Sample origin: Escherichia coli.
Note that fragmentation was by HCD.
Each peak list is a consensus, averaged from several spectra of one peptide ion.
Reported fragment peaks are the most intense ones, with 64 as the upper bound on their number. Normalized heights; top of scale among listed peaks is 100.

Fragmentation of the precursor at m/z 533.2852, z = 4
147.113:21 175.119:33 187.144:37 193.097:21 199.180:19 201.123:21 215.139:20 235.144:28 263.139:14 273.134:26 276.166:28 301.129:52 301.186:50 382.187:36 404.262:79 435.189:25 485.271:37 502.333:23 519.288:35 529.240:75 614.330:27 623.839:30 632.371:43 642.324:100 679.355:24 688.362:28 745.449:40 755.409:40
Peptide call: HYVELLEGTNTQLLDTRK, near certain
Theoretical neutral mass: 2129.1117 Da
Matched intensity: 69%
Cleavages seen: 10 of 17
Source protein: Nicotinate-nucleotide pyrophosphorylase [carboxylating] (nadC, P30011)
Location: 137-154
Protein's organism: Escherichia coli
Order not shown by the fragments: H1-Y2, V3-E4, G8-Q12, T16-R17
Annotated peaks: 147.113 is y1, 404.262 is y3, 519.288 is y4, 632.371 is y5, 745.449 is y6, 623.839 is y11++, 688.362 is y12++, 301.129 is b2, 529.240 is b4, 642.324 is b5, 755.409 is b6, 679.355 is y12-H2O++, 382.187 is b3-H2O, 273.134 is a2, 614.330 is a5, 235.144 is internal-YV-CO, 263.139 is internal-YV